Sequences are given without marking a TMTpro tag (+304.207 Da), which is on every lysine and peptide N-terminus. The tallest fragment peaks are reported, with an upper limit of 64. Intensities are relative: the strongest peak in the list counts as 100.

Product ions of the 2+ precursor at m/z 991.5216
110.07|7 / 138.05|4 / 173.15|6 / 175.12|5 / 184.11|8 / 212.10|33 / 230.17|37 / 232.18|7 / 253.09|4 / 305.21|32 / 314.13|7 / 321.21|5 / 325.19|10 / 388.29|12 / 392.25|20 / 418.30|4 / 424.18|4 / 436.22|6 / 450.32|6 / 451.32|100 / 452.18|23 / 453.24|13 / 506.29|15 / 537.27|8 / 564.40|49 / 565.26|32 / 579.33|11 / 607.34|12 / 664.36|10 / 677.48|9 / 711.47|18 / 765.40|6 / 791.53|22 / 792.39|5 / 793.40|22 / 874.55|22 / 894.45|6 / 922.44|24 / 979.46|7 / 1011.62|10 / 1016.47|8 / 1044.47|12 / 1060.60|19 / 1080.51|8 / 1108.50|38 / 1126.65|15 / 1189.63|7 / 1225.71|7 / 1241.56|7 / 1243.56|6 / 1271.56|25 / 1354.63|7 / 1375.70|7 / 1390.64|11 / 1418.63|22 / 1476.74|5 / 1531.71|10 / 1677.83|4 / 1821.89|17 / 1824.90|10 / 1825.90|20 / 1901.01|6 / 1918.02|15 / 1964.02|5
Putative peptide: SNTGEEGEYFLK
ID confidence: almost certain, 99%
Mods: only the fixed ones | Calculated mass: 1981.0290 Da | Mass error: -0.2 ppm | Share of listed intensity explained: 51% | Bonds covered: 11 of 11 | Species: Mus musculus | Observed mass: 1981.029 Da | Residues the ladder does not order: none
Peak labels: 305.21 [cleaved tag], 392.25 [b1], 451.32 [y1], 506.29 [b2], 564.40 [y2], 607.34 [b3], 664.36 [b4], 711.47 [y3], 765.40 [a5], 793.40 [b5], 894.45 [a6], 922.44 [b6], 979.46 [b7], 1060.60 [y6], 1080.51 [a8], 1108.50 [b8], 1189.63 [y7], 1243.56 [a9], 1271.56 [b9], 1375.70 [y9], 1390.64 [a10], 1418.63 [b10], 1476.74 [y10], 1531.71 [b11]

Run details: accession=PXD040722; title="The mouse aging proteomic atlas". Biological source: Mus musculus. Recorded for this sample: strain: C57BL/6J; genotype: wild type; mixed in run: ages 6, 15, 24 and 30 months. Protein cleavage by trypsin. Measured on Orbitrap Fusion Lumos.